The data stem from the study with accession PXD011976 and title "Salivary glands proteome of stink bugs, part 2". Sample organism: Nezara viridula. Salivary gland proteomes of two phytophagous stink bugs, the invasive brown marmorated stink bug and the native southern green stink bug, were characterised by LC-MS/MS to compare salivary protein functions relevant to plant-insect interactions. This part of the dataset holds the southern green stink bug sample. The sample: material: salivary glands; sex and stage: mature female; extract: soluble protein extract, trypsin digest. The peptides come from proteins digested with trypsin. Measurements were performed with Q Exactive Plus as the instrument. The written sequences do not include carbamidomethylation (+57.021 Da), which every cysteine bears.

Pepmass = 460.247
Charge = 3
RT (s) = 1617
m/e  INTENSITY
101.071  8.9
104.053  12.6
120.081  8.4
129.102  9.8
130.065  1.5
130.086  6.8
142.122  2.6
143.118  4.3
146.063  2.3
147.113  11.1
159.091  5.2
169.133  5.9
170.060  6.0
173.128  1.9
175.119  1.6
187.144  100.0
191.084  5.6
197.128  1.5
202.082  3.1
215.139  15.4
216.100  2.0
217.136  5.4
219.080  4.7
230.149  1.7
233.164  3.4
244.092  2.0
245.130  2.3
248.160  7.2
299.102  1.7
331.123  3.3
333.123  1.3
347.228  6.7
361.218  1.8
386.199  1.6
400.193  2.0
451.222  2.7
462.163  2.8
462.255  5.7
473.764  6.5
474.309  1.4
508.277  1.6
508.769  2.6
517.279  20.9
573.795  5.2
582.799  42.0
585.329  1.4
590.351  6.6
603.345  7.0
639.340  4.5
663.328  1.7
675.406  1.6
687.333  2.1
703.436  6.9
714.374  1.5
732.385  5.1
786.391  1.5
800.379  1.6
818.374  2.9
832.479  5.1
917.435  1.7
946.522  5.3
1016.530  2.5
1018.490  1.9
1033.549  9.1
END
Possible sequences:
1) TLMSNELKDVTK, probability 99%
Modifications: none; Molecular formula: C58H103N15O21S; Matched intensity: 77%; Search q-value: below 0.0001; Residues whose order the peaks leave open: none
Ions assigned: 104.053 = M immonium | 129.102 = y1-H2O | 130.086 = y1-NH3 | 147.113 = y1 | 187.144 = a2 | 191.084 = internal MS-CO | 197.128 = b2-H2O | 202.082 = internal SN | 215.139 = b2 | 217.136 = internal LM-CO | 219.080 = internal MS | 230.149 = y2-H2O | 244.092 = internal NE | 245.130 = internal LM | 248.160 = y2 | 331.123 = internal SNE | 333.123 = internal MSN | 347.228 = y3 | 462.163 = internal MSNE | 462.255 = y4 | 473.764 = y8^2 | 508.277 = y9-H2O^2 | 508.769 = y9-NH3^2 | 517.279 = y9^2 | 573.795 = y10-H2O^2 | 582.799 = y10^2 | 590.351 = y5 | 639.340 = y11^2 | 703.436 = y6 | 832.479 = y7 | 946.522 = y8 | 1016.530 = y9-NH3 | 1033.549 = y9